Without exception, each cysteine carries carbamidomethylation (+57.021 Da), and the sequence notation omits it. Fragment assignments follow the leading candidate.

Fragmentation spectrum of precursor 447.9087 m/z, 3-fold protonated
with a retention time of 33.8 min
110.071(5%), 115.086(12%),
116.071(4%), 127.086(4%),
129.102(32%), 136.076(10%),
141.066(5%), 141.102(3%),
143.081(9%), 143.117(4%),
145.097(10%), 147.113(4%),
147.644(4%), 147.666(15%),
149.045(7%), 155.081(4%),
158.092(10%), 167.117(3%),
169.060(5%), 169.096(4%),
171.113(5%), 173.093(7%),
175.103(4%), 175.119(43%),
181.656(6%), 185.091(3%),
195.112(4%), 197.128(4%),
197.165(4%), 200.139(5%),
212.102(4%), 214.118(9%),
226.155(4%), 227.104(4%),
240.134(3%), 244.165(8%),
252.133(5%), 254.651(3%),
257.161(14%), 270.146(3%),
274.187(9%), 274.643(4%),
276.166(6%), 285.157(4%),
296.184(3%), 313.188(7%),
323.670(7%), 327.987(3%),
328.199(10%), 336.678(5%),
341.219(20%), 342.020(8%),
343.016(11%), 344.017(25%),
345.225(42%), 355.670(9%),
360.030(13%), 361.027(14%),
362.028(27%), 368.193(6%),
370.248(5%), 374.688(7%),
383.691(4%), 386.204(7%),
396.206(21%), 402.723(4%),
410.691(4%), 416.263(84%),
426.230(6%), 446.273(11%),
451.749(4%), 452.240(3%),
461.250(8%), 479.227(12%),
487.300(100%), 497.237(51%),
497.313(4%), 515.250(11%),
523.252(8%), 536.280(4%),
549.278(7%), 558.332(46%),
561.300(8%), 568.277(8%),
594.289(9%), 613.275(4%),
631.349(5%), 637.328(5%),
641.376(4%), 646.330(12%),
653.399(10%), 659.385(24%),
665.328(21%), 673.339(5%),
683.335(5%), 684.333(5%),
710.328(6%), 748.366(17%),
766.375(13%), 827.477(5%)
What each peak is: {"115.086": "int. AA-CO", "141.102": "int. PA-CO", "143.081": "int. AA", "143.117": "int. AV-CO", "145.097": "int. AT-CO", "155.081": "int. AT-H2O", "158.092": "y1-NH3+", "169.060": "b2-H2O+", "169.096": "int. PA", "171.113": "int. AV", "173.093": "int. AT", "175.119": "y1+", "185.091": "b4-NH3++", "200.139": "int. AK", "214.118": "int. AAA", "227.104": "int. EP", "252.133": "int. PAT-H2O", "257.161": "y2-NH3+", "270.146": "int. PAT", "274.187": "y2+", "285.157": "int. AAAA", "313.188": "int. AAAV", "328.199": "y3-NH3+", "345.225": "y3+", "368.193": "b4-H2O+", "383.691": "b8-H2O++", "386.204": "b4+", "416.263": "y4+", "487.300": "y5+", "497.237": "b5-H2O+", "515.250": "b5+", "558.332": "y6+", "594.289": "b6-H2O+", "641.376": "y7-H2O+", "659.385": "y7+", "665.328": "b7-H2O+", "683.335": "b7+", "766.375": "b8-H2O+", "827.477": "y9+"}
Candidate sequences:
1. EGAKEPATAAAAVR, 0.99
Modifications: none
Error: -0.4 ppm
Explained intensity: 56%
Protein: DNA ADP-ribosyl glycohydrolase (darG, O53605)
Taxon: Mycobacterium tuberculosis
Precursor neutral mass: 1340.704 Da

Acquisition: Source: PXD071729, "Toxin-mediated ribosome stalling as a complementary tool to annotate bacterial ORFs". The sample material stems from Mycobacterium tuberculosis H37Rv. Enzymatic digestion was performed using trypsin. The measurements were made on Orbitrap Eclipse.